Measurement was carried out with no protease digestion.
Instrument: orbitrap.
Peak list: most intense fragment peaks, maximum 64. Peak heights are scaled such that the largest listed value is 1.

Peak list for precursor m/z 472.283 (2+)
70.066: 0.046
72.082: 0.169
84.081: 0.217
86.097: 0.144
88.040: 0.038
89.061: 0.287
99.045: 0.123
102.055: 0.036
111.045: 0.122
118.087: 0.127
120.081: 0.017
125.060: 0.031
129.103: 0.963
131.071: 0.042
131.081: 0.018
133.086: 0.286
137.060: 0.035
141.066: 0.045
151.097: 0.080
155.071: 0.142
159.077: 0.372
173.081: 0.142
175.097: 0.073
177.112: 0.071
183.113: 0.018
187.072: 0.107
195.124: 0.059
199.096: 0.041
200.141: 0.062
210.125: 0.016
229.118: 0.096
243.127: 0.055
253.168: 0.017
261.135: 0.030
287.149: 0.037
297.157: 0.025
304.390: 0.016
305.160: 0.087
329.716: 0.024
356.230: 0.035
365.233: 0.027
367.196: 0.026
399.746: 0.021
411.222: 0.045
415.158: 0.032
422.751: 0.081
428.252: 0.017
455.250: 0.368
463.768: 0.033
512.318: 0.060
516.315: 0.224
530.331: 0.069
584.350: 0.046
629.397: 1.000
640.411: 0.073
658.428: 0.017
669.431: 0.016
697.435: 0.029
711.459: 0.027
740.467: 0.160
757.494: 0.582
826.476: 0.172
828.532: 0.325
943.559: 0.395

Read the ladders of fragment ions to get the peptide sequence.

The uncharged mass of the precursor at m/z 472.283 (2+) is 942.551 Da.

y-ion ladder, read starting at the C-terminus, from H2O plus a proton (19.018):
y1 118.087: +99.069 = V
y 516.315: +398.228 = a stretch that the mass alone does not identify
y 629.397: +113.082 = L/I
y 757.494: +128.097 = K
y 828.532: +71.038 = A
What is left from the last y ion to MH+: 115.03 = D

b series, reading in from the N-terminus, initial value a proton (1.007):
b 187.072: +186.065 = a gap consistent with W, or A + D, or E + G
b 428.252: +241.180 = a gap consistent with K + L/I
b 584.350: +156.098 = R
b 697.435: +113.085 = L/I
b 826.476: +129.041 = E
From the last b ion up to MH+ less water: 99.07 = V

DAKLRLEV, calculated mass 942.550 Da, is the peptide that was matched. Note that the steps do not separate L from I.

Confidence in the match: 99%
Interpreted peaks: 629.397 = y_5, 757.494 = y_6, 943.559 = parent, 159.077 = a_2, 828.532 = y_7, 516.315 = y_4, 84.081 = imm. K-NH3, 826.476 = b_7, 72.082 = imm. V, 740.467 = y_6-NH3, 86.097 = imm. L/I, 118.087 = y_1, 187.072 = b_2, 229.118 = y_2-H2O, 200.141 = internal AK, 512.318 = internal LRLE, 584.350 = b_5, 411.222 = b_4-NH3, 88.040 = a_1, 102.055 = imm. E, 463.768 = parent-NH3²⁺, 697.435 = b_6, 297.157 = b_3-H2O, 428.252 = b_4